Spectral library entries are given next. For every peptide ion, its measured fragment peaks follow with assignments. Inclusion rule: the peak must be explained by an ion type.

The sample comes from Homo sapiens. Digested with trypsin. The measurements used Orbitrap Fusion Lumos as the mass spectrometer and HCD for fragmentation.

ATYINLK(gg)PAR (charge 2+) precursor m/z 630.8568
	m/z=136.075; RelativeIntensity=0.579; label=immonium Y
	m/z=318.145; RelativeIntensity=0.487; label=b3-H2O
	m/z=343.209; RelativeIntensity=0.551; label=y3
	m/z=585.347; RelativeIntensity=0.429; label=y4
	m/z=698.434; RelativeIntensity=0.231; label=y5
	m/z=812.476; RelativeIntensity=1.000; label=y6
	m/z=925.555; RelativeIntensity=0.395; label=y7
	m/z=1088.629; RelativeIntensity=0.179; label=y8
Posterior probability: 0.99

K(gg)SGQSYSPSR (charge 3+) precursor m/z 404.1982
	m/z=136.075; RelativeIntensity=0.959; label=immonium Y
	m/z=175.119; RelativeIntensity=0.576; label=y1
	m/z=180.104; RelativeIntensity=0.527; label=y3 2+
	m/z=262.150; RelativeIntensity=0.132; label=y2
	m/z=359.204; RelativeIntensity=0.893; label=y3
	m/z=387.197; RelativeIntensity=0.148; label=b3
	m/z=446.237; RelativeIntensity=1.000; label=y4
	m/z=602.294; RelativeIntensity=0.306; label=b5
	m/z=609.299; RelativeIntensity=0.225; label=y5
	m/z=678.322; RelativeIntensity=0.150; label=y6-H2O
Posterior probability: 0.99

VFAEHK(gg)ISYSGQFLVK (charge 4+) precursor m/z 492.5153
	m/z=186.088; RelativeIntensity=0.107; label=internal GQ
	m/z=191.117; RelativeIntensity=0.155; label=internal FA-CO
	m/z=219.112; RelativeIntensity=0.137; label=internal FA
	m/z=219.149; RelativeIntensity=1.000; label=a2
	m/z=223.107; RelativeIntensity=0.397; label=internal SY-CO
	m/z=228.170; RelativeIntensity=0.110; label=y2-H2O
	m/z=233.165; RelativeIntensity=0.231; label=internal FL-CO
	m/z=246.181; RelativeIntensity=0.786; label=y2
	m/z=247.144; RelativeIntensity=0.299; label=b2
	m/z=251.103; RelativeIntensity=0.192; label=internal SY
	m/z=253.671; RelativeIntensity=0.086; label=y4 2+
	m/z=261.160; RelativeIntensity=0.285; label=internal FL
	m/z=273.119; RelativeIntensity=0.115; label=internal SGQ
	m/z=359.265; RelativeIntensity=0.345; label=y3
	m/z=506.334; RelativeIntensity=0.947; label=y4
	m/z=580.284; RelativeIntensity=0.124; label=internal AEHK(gg)
	m/z=617.367; RelativeIntensity=0.393; label=y5-NH3
	m/z=634.393; RelativeIntensity=0.185; label=y5
	m/z=674.390; RelativeIntensity=0.166; label=y6-NH3
	m/z=691.417; RelativeIntensity=0.495; label=y6
	m/z=761.425; RelativeIntensity=0.255; label=y7-NH3
	m/z=778.447; RelativeIntensity=0.506; label=y7
	m/z=826.424; RelativeIntensity=0.143; label=b6
	m/z=941.511; RelativeIntensity=0.289; label=y8
	m/z=1026.545; RelativeIntensity=0.146; label=b8
	m/z=1028.545; RelativeIntensity=0.299; label=y9
Posterior probability: 0.99

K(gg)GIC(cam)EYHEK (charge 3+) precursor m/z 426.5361
	m/z=129.102; RelativeIntensity=0.782; label=y1-H2O
	m/z=130.086; RelativeIntensity=0.261; label=y1-NH3
	m/z=133.042; RelativeIntensity=0.509; label=immonium C(cam)
	m/z=136.075; RelativeIntensity=0.464; label=immonium Y
	m/z=147.113; RelativeIntensity=0.346; label=y1
	m/z=258.145; RelativeIntensity=0.306; label=y2-H2O
	m/z=276.155; RelativeIntensity=0.225; label=y2
	m/z=300.164; RelativeIntensity=0.182; label=b2
	m/z=413.213; RelativeIntensity=0.556; label=y3
	m/z=424.666; RelativeIntensity=0.180; label=y6-NH3 2+
	m/z=430.174; RelativeIntensity=0.286; label=internal EYH
	m/z=433.179; RelativeIntensity=0.414; label=y6 2+
	m/z=518.234; RelativeIntensity=0.187; label=y8 2+
	m/z=576.280; RelativeIntensity=0.618; label=y4
	m/z=687.317; RelativeIntensity=0.202; label=y5-H2O
	m/z=705.322; RelativeIntensity=0.507; label=y5
	m/z=865.352; RelativeIntensity=1.000; label=y6
Posterior probability: 0.99